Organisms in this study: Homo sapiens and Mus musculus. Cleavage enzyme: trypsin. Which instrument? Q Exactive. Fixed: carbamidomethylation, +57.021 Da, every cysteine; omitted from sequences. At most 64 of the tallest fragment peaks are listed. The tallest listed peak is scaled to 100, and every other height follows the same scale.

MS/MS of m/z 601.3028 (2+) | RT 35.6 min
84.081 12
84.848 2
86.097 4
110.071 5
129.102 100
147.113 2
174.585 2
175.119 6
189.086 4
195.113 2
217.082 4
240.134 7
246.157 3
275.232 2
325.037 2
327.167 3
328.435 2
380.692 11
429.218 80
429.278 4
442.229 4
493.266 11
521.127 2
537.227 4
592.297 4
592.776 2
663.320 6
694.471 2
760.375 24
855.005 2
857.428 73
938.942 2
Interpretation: SEKPPAGSICR
Posterior probability: 0.99
Other possibilities: none found
Modified residues: only the fixed ones
Calculated monoisotopic mass: 1200.5921 Da
Bonds covered: 5 of 10
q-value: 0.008
From protein: Ribosomal RNA processing protein 1 homolog A (RRP1, P56182)
Protein's organism: Homo sapiens
Interpreted peaks: immonium K-NH3 (84.081), immonium L/I (86.097), y1+ (175.119), a2+ (189.086), internal PP (195.113), b2+ (217.082), b3-H2O+ (327.167), y7++ (380.692), y8++ (429.218), b4+ (442.229), y9++ (493.266), y6+ (663.320), y7+ (760.375), y8+ (857.428)